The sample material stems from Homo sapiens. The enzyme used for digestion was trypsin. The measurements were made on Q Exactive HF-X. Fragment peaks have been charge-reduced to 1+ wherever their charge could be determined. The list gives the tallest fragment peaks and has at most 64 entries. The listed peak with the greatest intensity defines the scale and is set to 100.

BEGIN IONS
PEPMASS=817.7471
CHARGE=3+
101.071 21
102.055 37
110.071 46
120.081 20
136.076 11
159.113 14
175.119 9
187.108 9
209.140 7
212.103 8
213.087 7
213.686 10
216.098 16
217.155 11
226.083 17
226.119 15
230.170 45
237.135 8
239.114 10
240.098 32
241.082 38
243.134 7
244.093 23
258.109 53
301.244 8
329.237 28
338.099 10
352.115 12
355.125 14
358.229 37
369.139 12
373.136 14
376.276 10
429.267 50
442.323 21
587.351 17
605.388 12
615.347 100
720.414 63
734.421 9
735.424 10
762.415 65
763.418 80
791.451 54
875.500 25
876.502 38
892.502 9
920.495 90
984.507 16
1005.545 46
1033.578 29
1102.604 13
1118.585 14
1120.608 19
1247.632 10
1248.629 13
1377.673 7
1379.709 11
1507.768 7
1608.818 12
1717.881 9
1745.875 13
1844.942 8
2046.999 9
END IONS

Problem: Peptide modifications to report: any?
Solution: Yes. The peptide carries the following: a TMT 6/10/11-plex tag on the N-terminus.

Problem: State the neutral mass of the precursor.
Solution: It comes to 2450.219 Da, via (m/z − 1.00728) × 3.

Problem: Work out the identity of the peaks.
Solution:
* 101.071 = Imm-Q
* 102.055 = Imm-E
* 110.071 = Imm-H
* 136.076 = Imm-Y
* 217.155 = y2
* 230.170 = intact tag
* 301.244 = a1
* 329.237 = b1
* 442.323 = b2
* 605.388 = b3
* 720.414 = b4
* 791.451 = b5
* 892.502 = a6
* 920.495 = b6
* 1033.578 = b7
* 1102.604 = b8-18
* 1120.608 = b8
* 1379.709 = b10
* 1507.768 = b11
* 1608.818 = b12
* 1717.881 = a13
* 1745.875 = b13
* 1844.942 = b14
* 2046.999 = b16

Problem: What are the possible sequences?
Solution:
#1 [TMT6plex]-VLYDAELSQMQTHVSDTSVV | 99%

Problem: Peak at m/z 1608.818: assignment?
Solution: m/z 1608.818 is labelled b12, which refers to the first 12 residues (VLYDAELSQMQT), charge 1+.

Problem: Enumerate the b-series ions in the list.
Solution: b1, b2, b3, b4, b5, b6, b7, b8, b10, b11, b12, b13, b14 and b16.

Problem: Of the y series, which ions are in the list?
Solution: y2.